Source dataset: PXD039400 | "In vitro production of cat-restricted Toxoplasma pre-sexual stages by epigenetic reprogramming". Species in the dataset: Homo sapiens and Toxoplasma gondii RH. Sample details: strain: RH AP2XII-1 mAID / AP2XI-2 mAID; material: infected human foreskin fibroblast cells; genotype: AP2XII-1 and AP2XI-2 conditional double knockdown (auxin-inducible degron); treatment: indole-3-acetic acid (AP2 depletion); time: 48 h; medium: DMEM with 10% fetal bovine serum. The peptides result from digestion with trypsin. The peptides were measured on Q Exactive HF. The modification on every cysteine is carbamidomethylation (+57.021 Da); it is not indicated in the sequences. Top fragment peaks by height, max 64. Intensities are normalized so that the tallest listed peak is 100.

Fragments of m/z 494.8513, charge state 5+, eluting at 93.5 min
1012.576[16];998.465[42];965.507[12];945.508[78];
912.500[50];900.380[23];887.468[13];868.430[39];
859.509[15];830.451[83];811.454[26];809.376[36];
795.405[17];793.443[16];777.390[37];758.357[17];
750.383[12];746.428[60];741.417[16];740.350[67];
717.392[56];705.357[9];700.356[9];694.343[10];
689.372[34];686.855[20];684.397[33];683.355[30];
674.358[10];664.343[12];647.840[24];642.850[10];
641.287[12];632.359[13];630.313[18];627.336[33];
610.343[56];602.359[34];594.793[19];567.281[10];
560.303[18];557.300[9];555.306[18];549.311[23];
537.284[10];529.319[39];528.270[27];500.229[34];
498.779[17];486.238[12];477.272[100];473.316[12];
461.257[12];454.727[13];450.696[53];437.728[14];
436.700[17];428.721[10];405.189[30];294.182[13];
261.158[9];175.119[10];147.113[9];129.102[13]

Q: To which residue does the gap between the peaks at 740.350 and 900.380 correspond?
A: Gap of 160.030 observed, consistent with residue mass 160.031 for cysteine (C) with carbamidomethylation.

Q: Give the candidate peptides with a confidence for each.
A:
- MRHDTVCVVLADQDLDEGKIR | high

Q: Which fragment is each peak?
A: 175.119 (y1); 473.316 (y4); 602.359 (y5); 717.392 (y6); 945.508 (y8); 537.284 (y9^2); 594.793 (y10^2); 630.313 (y11^2); 686.855 (y12^2); 641.287 (b5); 740.350 (b6); 900.380 (b7); 450.696 (b7^2); 500.229 (b8^2); 700.356 (y6-NH3); 528.270 (y9-H2O^2); 868.430 (b15-H2O^2)